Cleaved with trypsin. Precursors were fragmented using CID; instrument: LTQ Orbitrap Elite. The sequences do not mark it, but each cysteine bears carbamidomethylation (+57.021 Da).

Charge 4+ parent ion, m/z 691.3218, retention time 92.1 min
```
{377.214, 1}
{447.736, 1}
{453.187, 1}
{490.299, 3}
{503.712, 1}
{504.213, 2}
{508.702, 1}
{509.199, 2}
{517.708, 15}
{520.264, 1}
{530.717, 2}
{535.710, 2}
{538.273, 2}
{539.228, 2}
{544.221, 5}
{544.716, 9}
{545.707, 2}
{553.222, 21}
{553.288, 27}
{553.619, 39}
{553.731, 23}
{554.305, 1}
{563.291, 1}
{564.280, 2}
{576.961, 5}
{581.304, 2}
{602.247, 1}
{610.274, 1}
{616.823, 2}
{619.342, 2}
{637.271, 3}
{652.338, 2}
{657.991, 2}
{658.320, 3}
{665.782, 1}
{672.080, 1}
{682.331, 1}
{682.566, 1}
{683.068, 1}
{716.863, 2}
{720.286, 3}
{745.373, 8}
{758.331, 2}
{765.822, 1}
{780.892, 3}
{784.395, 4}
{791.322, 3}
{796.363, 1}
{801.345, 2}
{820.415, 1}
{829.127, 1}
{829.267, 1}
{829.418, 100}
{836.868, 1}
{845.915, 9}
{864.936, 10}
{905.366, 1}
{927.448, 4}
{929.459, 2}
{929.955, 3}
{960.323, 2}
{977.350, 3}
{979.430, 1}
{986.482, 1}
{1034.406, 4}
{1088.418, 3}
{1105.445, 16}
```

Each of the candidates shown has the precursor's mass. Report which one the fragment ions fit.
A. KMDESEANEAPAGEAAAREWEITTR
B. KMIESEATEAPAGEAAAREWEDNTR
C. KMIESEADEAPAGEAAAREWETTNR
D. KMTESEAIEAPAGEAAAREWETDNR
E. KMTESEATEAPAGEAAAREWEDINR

Option A.

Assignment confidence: 99%
Assigned peaks:
377.214 y3
490.299 y4
619.342 y5
581.304 y9++
616.823 y10++
652.338 y11++
716.863 y12++
745.373 y13++
780.892 y14++
829.418 y15++
864.936 y16++
576.961 y16+++
929.459 y17++
986.482 y18++
657.991 y18+++
504.213 b4
720.286 b6
791.322 b7
905.366 b8
453.187 b8++
1034.406 b9
517.708 b9++
1105.445 b10
553.222 b10++
637.271 b12++
665.782 b13++
765.822 b15++
801.345 b16++
610.274 b18+++
979.430 b19++
758.331 b21+++
820.415 y15-H2O++
508.702 b9-H2O++
509.199 b9-NH3++
1088.418 b10-NH3
544.221 b10-H2O++
544.716 b10-NH3++
658.320 y18+++ isotope
929.955 y17++ isotope